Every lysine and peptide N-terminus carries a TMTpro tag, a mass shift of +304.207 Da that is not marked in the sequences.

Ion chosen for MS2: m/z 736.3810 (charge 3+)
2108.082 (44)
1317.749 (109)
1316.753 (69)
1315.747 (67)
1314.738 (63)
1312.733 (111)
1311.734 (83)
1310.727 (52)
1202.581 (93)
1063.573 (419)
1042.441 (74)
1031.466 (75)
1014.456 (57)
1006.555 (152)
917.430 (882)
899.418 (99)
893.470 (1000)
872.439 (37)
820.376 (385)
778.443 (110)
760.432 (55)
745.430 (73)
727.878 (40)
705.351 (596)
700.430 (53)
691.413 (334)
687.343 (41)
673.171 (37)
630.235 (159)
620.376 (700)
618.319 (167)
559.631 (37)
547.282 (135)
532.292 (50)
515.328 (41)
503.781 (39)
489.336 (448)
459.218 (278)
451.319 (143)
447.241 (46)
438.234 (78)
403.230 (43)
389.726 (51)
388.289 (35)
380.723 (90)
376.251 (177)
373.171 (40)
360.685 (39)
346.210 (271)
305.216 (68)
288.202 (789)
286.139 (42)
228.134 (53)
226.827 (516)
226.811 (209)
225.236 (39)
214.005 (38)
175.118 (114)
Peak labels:
- y1 +R, 175.118
- y2 +I, 288.202
- y3 +D, 403.230
- y5 +GS, 547.282
- y6 +A, 618.319
- y7 +S, 705.351
- y8 +N(+0.98), 820.376
- y9 +P, 917.430
- y9^2, 459.218
- y10 +N, 1031.466
- b1 +A, 376.251
- b2 +I, 489.336
- b3 +M, 620.376
- b4 +A, 691.413
- b5 +S, 778.443
- b6 +D, 893.470
- b7 +L, 1006.555
- b8 +G, 1063.573
- y7-H2O, 687.343
- y9-H2O, 899.418
- b5-H2O, 760.432
- LN internal, 228.134
- DLG internal, 286.139
- SDLG internal, 373.171
- cleaved tag, 305.216
Top hit: AIMASDLGLNPN(+0.98)SAGSDIR (prob. 0.99)
Modified residues: deamidation on N12
Precursor mass error: -0.6 ppm
Explained intensity: 71%
Bonds covered: 17 of 18
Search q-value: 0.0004
Precursor neutral mass: 2206.121 Da
Order taken from the database: G15-S16

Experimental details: Protein cleavage by trypsin. The experiment used Orbitrap Fusion Lumos as its mass spectrometer.